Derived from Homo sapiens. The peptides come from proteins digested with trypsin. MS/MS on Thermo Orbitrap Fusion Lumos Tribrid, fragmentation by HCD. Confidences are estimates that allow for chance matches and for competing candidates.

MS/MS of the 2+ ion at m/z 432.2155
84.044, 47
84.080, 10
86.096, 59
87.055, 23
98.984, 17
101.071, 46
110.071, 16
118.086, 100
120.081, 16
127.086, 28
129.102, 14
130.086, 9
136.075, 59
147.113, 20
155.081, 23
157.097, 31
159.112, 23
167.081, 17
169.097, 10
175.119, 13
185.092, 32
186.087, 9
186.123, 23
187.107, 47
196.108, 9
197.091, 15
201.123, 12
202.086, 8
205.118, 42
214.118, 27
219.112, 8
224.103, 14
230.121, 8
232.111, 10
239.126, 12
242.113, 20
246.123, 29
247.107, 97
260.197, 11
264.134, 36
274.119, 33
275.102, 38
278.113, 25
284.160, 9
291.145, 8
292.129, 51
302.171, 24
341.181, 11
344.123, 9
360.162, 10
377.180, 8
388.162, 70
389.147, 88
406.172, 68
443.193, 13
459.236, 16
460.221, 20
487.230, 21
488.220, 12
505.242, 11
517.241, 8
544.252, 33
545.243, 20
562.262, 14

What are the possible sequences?
QYNVGPSV (confident, 99%)

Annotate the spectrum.
y1: 118.086
b3-NH3: 389.147
b3-H2O: 388.162
b3: 406.172
immonium Y: 136.075
b2: 292.129
y2-H2O: 187.107
immonium Q-NH3: 84.044
a1: 101.071
y2: 205.118
b2-NH3: 275.102
a2: 264.134
b5-H2O: 544.252
b2-H2O: 274.119
int. PS: 185.092
int. VG: 157.097
int. GP-CO: 127.086
int. NV: 214.118
int. YN: 278.113
y3: 302.171
int. NV-CO: 186.123
immonium N: 87.055
int. GP: 155.081
b4-H2O: 487.230
int. GPS: 242.113
int. PS-H2O: 167.081
int. GPS-H2O: 224.103
int. VG-CO: 129.102
b5: 562.262
b4: 505.242
y4-H2O: 341.181
y3-H2O: 284.160
int. YNV: 377.180

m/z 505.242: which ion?
m/z 505.242 represents b4, namely the first 4 residues (QYNV), charge 1+.

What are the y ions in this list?
y1, y2 and y3.